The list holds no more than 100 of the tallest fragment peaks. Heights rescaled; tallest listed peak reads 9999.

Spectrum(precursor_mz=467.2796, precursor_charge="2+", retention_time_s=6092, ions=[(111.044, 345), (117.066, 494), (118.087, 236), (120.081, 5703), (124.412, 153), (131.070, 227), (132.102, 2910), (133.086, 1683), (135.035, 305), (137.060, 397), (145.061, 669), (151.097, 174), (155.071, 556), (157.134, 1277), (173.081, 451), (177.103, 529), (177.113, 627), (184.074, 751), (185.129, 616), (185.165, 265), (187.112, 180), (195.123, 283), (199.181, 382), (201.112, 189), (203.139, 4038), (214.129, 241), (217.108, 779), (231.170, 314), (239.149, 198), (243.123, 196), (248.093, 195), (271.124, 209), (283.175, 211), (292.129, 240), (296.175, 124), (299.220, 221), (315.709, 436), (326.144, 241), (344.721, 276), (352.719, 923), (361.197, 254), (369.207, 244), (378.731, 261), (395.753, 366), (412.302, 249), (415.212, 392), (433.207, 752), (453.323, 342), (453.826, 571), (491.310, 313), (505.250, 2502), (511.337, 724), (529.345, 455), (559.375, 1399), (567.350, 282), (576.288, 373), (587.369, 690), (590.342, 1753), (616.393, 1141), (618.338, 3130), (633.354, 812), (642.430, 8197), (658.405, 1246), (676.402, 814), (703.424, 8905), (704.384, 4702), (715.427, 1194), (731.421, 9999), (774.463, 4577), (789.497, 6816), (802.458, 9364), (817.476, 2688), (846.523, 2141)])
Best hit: SGFGRLLAL (confident, 99%)
Molecular formula: C43H72N12O11; Monoisotopic mass: 932.5444 Da; Explained intensity: 69%; Backbone bonds with an ion: 7 of 8; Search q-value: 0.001; Taxon: Homo sapiens; Neutral mass: 932.545 Da
Fragment annotation: 117.066 -> a2; 120.081 -> imm(F); 132.102 -> y1; 145.061 -> b2; 185.129 -> y2-H2O; 203.139 -> y2; 214.129 -> int GR; 292.129 -> b3; 361.197 -> int FGR; 505.250 -> b5; 590.342 -> a6; 618.338 -> b6; 642.430 -> y6; 703.424 -> a7; 731.421 -> b7; 774.463 -> a8; 789.497 -> y7; 802.458 -> b8; 846.523 -> y8

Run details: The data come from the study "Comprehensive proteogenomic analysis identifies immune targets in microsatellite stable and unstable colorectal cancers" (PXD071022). Material from Homo sapiens was analysed. Experimental condition: material: primary tumor tissue (colon); clinical group: colorectal adenocarcinoma; extract: HLA class I peptides (W6/32 immunoprecipitation). No protease was used to prepare these peptides. For these measurements the instrument was Orbitrap Ascend.